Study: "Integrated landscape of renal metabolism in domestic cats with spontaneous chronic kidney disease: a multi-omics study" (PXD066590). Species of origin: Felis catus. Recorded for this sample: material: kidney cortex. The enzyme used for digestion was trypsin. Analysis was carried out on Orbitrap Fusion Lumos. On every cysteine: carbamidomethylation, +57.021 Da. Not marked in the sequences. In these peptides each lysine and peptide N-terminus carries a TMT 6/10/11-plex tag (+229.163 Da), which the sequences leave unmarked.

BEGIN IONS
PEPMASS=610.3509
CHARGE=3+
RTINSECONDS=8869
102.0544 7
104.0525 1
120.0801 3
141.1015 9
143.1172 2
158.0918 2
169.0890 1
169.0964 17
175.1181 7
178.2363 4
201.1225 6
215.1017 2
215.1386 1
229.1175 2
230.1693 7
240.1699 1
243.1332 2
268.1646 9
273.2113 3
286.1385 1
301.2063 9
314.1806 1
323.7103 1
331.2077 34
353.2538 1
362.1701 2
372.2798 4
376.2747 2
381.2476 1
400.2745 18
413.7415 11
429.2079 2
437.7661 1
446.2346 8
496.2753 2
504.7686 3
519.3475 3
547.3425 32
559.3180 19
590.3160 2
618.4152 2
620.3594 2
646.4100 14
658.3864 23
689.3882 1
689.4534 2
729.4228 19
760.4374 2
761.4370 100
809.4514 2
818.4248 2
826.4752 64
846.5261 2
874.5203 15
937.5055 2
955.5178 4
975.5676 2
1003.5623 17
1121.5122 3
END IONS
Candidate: AVFVDLEPAVIDGVR
Chance of being right: 99%
Other possibilities: none
Theoretical neutral mass: 1828.0297 Da
Explained intensity: 94%
Observed mass: 1828.031 Da
Matched peaks: 761.44 = b5+ | 826.48 = y8+ | 331.21 = y3+ | 547.34 = b3+ | 658.39 = y6+ | 729.42 = y7+ | 559.32 = y5+ | 400.27 = b2+ | 1003.56 = b7+ | 169.10 = internal-PA | 874.52 = b6+ | 646.41 = b4+ | 413.74 = y8++ | 301.21 = b1+ | 141.10 = internal-PA-CO | 268.16 = internal-PAV | 446.23 = y4+ | 175.12 = y1+ | 102.05 = immonium E | 230.17 = tag ion | 201.12 = internal-DL-CO | 955.52 = y9+ | 372.28 = a2+ | 519.35 = a3+ | 273.21 = a1+ | 120.08 = immonium F | 215.10 = internal-VD | 809.45 = y8-NH3+ | 229.12 = internal-DL | 975.57 = a7+ | 496.28 = internal-PAVID | 362.17 = internal-FVD | 429.21 = y4-NH3+ | 158.09 = y1-NH3+ | 243.13 = internal-LE | 937.51 = y9-H2O+ | 618.42 = a4+ | 846.53 = a6+ | 314.18 = y3-NH3+ | 215.14 = internal-LE-CO | 286.14 = internal-IDG | 381.25 = internal-PAVI